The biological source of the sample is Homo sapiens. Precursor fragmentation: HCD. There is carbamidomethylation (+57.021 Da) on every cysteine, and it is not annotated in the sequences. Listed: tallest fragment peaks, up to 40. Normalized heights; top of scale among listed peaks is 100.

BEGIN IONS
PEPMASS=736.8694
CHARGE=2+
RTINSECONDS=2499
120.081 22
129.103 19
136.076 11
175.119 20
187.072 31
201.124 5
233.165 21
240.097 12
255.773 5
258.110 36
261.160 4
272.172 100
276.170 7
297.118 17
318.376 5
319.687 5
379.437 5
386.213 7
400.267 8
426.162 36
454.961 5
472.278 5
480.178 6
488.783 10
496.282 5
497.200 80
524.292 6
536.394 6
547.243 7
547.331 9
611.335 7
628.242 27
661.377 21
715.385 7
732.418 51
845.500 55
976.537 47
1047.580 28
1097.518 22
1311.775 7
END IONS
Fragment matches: 175.119 -> y1 +R, 272.172 -> y2 +P, 400.267 -> y3 +K, 547.331 -> y4 +F, 661.377 -> y5 +N, 732.418 -> y6 +A, 845.500 -> y7 +L, 976.537 -> y8 +M, 1047.580 -> y9 +A, 524.292 -> y9(2+), 240.097 -> b2 +[Gln->pyro-Glu]-QQ, 297.118 -> b3 +G, 426.162 -> b4 +E, 497.200 -> b5 +A, 628.242 -> b6 +M, 715.385 -> y6-NH3, 480.178 -> b5-NH3, 187.072 -> internal GE, 258.110 -> internal GEA, 276.170 -> internal FK, 120.081 -> immonium F
Proposed sequence: [Gln->pyro-Glu]-QQGEAMLANFKPR [99%]
Calculated mass: 1471.7242 Da | Error: +0.0 ppm | Precursor neutral mass: 1471.724 Da | Residues the ladder does not order: Q1-Q2